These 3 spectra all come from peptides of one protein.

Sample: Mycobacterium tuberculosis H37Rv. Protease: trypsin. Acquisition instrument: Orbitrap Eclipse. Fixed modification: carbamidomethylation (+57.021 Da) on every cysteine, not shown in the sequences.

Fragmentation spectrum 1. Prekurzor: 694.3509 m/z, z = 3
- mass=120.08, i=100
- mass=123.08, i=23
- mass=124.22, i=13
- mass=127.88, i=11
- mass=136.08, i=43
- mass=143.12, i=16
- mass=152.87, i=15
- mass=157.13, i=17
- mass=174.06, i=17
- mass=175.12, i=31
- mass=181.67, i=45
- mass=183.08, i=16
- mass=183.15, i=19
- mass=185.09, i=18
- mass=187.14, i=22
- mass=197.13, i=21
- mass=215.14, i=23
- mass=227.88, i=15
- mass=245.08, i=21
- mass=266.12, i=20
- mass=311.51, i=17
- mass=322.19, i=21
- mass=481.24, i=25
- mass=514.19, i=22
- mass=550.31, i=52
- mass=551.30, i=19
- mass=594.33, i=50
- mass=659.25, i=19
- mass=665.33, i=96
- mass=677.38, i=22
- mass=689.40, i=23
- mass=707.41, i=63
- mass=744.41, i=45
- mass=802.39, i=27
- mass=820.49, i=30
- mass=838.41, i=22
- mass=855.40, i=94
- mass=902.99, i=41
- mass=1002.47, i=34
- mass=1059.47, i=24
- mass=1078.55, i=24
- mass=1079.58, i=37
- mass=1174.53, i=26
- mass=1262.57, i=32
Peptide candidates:
#1 TIHELLLSDGFW[Trp->Kynurenin]DEVFR (0.90)
Marked peaks:
- mass=120.08, i=100, label=Imm-F
- mass=123.08, i=23, label=?
- mass=124.22, i=13, label=?
- mass=127.88, i=11, label=?
- mass=136.08, i=43, label=?
- mass=143.12, i=16, label=?
- mass=152.87, i=15, label=?
- mass=157.13, i=17, label=?
- mass=174.06, i=17, label=?
- mass=175.12, i=31, label=y1
- mass=181.67, i=45, label=?
- mass=183.08, i=16, label=?
- mass=183.15, i=19, label=?
- mass=185.09, i=18, label=?
- mass=187.14, i=22, label=a2
- mass=197.13, i=21, label=b2-H2O
- mass=215.14, i=23, label=b2
- mass=227.88, i=15, label=?
- mass=245.08, i=21, label=DE internal
- mass=266.12, i=20, label=?
- mass=311.51, i=17, label=?
- mass=322.19, i=21, label=y2
- mass=481.24, i=25, label=b4
- mass=514.19, i=22, label=?
- mass=550.31, i=52, label=y4
- mass=551.30, i=19, label=?
- mass=594.33, i=50, label=b5
- mass=659.25, i=19, label=?
- mass=665.33, i=96, label=y5
- mass=677.38, i=22, label=?
- mass=689.40, i=23, label=b6-H2O
- mass=707.41, i=63, label=b6
- mass=744.41, i=45, label=?
- mass=802.39, i=27, label=?
- mass=820.49, i=30, label=b7
- mass=838.41, i=22, label=?
- mass=855.40, i=94, label=y6
- mass=902.99, i=41, label=?
- mass=1002.47, i=34, label=y7
- mass=1059.47, i=24, label=?
- mass=1078.55, i=24, label=?
- mass=1079.58, i=37, label=b10
- mass=1174.53, i=26, label=y9
- mass=1262.57, i=32, label=?

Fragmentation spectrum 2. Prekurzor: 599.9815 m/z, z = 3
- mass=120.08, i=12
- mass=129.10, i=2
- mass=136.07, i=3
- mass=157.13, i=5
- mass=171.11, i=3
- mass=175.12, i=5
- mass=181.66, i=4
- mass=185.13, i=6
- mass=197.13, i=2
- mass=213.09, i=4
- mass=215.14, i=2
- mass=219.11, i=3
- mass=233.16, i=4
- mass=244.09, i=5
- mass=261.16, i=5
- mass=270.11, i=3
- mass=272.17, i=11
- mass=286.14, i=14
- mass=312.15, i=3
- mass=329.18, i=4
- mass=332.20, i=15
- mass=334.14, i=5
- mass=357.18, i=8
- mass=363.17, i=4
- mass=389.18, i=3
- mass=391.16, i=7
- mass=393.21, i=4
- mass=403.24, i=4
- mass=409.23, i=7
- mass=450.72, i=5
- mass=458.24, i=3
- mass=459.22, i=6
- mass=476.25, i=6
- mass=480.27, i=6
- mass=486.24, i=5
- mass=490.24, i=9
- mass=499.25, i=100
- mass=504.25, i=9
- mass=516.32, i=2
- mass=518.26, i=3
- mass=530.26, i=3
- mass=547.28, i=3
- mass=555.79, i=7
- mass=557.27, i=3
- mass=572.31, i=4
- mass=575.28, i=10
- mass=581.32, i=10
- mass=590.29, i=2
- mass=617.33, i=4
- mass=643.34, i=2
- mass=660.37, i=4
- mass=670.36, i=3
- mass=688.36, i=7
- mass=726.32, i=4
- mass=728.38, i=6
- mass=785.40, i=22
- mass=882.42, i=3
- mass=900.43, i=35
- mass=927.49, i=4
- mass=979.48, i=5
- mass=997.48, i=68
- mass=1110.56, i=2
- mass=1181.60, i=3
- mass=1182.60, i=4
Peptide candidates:
#1 IGDAFLALPN[Deamidated]GFTAHPR (0.99)
Marked peaks:
- mass=120.08, i=12, label=Imm-F
- mass=129.10, i=2, label=?
- mass=136.07, i=3, label=?
- mass=157.13, i=5, label=LA-CO internal
- mass=171.11, i=3, label=b2
- mass=175.12, i=5, label=y1
- mass=181.66, i=4, label=?
- mass=185.13, i=6, label=LA internal
- mass=197.13, i=2, label=?
- mass=213.09, i=4, label=PN[Deamidated] internal
- mass=215.14, i=2, label=?
- mass=219.11, i=3, label=AF internal
- mass=233.16, i=4, label=FL-CO internal
- mass=244.09, i=5, label=GDA internal
- mass=261.16, i=5, label=FL internal
- mass=270.11, i=3, label=PN[Deamidated]G internal
- mass=272.17, i=11, label=y2
- mass=286.14, i=14, label=b3
- mass=312.15, i=3, label=?
- mass=329.18, i=4, label=a4
- mass=332.20, i=15, label=AFL internal
- mass=334.14, i=5, label=DAF internal
- mass=357.18, i=8, label=b4
- mass=363.17, i=4, label=?
- mass=389.18, i=3, label=?
- mass=391.16, i=7, label=GDAF internal
- mass=393.21, i=4, label=y7 2+
- mass=403.24, i=4, label=AFLA internal
- mass=409.23, i=7, label=y3
- mass=450.72, i=5, label=y8 2+
- mass=458.24, i=3, label=?
- mass=459.22, i=6, label=?
- mass=476.25, i=6, label=a5
- mass=480.27, i=6, label=y4
- mass=486.24, i=5, label=b5-H2O
- mass=490.24, i=9, label=y9-H2O 2+
- mass=499.25, i=100, label=y9 2+
- mass=504.25, i=9, label=b5
- mass=516.32, i=2, label=?
- mass=518.26, i=3, label=?
- mass=530.26, i=3, label=?
- mass=547.28, i=3, label=?
- mass=555.79, i=7, label=y10 2+
- mass=557.27, i=3, label=?
- mass=572.31, i=4, label=?
- mass=575.28, i=10, label=?
- mass=581.32, i=10, label=y5
- mass=590.29, i=2, label=?
- mass=617.33, i=4, label=b6
- mass=643.34, i=2, label=?
- mass=660.37, i=4, label=a7
- mass=670.36, i=3, label=b7-H2O
- mass=688.36, i=7, label=b7
- mass=726.32, i=4, label=?
- mass=728.38, i=6, label=y6
- mass=785.40, i=22, label=y7
- mass=882.42, i=3, label=y8-H2O
- mass=900.43, i=35, label=y8
- mass=927.49, i=4, label=?
- mass=979.48, i=5, label=y9-H2O
- mass=997.48, i=68, label=y9
- mass=1110.56, i=2, label=y10
- mass=1181.60, i=3, label=y11
- mass=1182.60, i=4, label=y11 13C

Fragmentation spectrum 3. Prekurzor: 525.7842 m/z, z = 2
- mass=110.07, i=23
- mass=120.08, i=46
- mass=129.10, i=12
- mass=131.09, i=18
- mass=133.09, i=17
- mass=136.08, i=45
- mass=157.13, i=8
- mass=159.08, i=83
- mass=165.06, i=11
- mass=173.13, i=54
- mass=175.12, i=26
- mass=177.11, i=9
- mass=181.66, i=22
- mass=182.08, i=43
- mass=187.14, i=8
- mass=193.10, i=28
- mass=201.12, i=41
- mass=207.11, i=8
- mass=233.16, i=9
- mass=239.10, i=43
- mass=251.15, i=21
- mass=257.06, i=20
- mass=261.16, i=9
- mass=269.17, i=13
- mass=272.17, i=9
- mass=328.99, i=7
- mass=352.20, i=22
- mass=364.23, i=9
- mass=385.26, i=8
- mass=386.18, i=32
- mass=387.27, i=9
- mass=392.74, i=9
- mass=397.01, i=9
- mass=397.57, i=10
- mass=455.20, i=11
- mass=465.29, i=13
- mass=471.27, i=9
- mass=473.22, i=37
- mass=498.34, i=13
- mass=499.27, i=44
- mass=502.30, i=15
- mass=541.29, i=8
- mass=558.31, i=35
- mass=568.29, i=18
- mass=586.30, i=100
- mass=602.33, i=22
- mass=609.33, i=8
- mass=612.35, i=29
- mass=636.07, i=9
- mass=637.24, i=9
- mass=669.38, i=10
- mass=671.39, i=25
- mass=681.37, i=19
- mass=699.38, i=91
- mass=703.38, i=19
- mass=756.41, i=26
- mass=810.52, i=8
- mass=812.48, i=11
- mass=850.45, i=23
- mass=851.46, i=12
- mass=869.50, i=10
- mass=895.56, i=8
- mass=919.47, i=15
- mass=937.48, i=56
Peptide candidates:
#1 ISFTHLLGY (0.99)
Marked peaks:
- mass=110.07, i=23, label=Imm-H
- mass=120.08, i=46, label=Imm-F
- mass=129.10, i=12, label=?
- mass=131.09, i=18, label=?
- mass=133.09, i=17, label=?
- mass=136.08, i=45, label=Imm-Y
- mass=157.13, i=8, label=?
- mass=159.08, i=83, label=?
- mass=165.06, i=11, label=?
- mass=173.13, i=54, label=a2
- mass=175.12, i=26, label=?
- mass=177.11, i=9, label=?
- mass=181.66, i=22, label=?
- mass=182.08, i=43, label=y1
- mass=187.14, i=8, label=?
- mass=193.10, i=28, label=?
- mass=201.12, i=41, label=b2
- mass=207.11, i=8, label=?
- mass=233.16, i=9, label=?
- mass=239.10, i=43, label=y2
- mass=251.15, i=21, label=HL internal
- mass=257.06, i=20, label=?
- mass=261.16, i=9, label=?
- mass=269.17, i=13, label=?
- mass=272.17, i=9, label=?
- mass=328.99, i=7, label=?
- mass=352.20, i=22, label=THL internal
- mass=364.23, i=9, label=HLL internal
- mass=385.26, i=8, label=?
- mass=386.18, i=32, label=FTH internal
- mass=387.27, i=9, label=?
- mass=392.74, i=9, label=?
- mass=397.01, i=9, label=?
- mass=397.57, i=10, label=?
- mass=455.20, i=11, label=?
- mass=465.29, i=13, label=THLL internal
- mass=471.27, i=9, label=?
- mass=473.22, i=37, label=SFTH internal
- mass=498.34, i=13, label=?
- mass=499.27, i=44, label=FTHL internal
- mass=502.30, i=15, label=?
- mass=541.29, i=8, label=?
- mass=558.31, i=35, label=a5
- mass=568.29, i=18, label=b5-H2O
- mass=586.30, i=100, label=b5
- mass=602.33, i=22, label=y5
- mass=609.33, i=8, label=?
- mass=612.35, i=29, label=?
- mass=636.07, i=9, label=?
- mass=637.24, i=9, label=?
- mass=669.38, i=10, label=?
- mass=671.39, i=25, label=a6
- mass=681.37, i=19, label=b6-H2O
- mass=699.38, i=91, label=b6
- mass=703.38, i=19, label=y6
- mass=756.41, i=26, label=?
- mass=810.52, i=8, label=?
- mass=812.48, i=11, label=?
- mass=850.45, i=23, label=y7
- mass=851.46, i=12, label=?
- mass=869.50, i=10, label=?
- mass=895.56, i=8, label=?
- mass=919.47, i=15, label=y8-H2O
- mass=937.48, i=56, label=y8

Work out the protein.
Multifunctional 2-oxoglutarate metabolism enzyme (kgd, P9WIS5).

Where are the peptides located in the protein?
ISFTHLLGY (157-165), TIHELLLSDGFWDEVFR (330-346), IGDAFLALPNGFTAHPR (847-863).

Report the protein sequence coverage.
3% of the sequence (43 out of 1231 residues).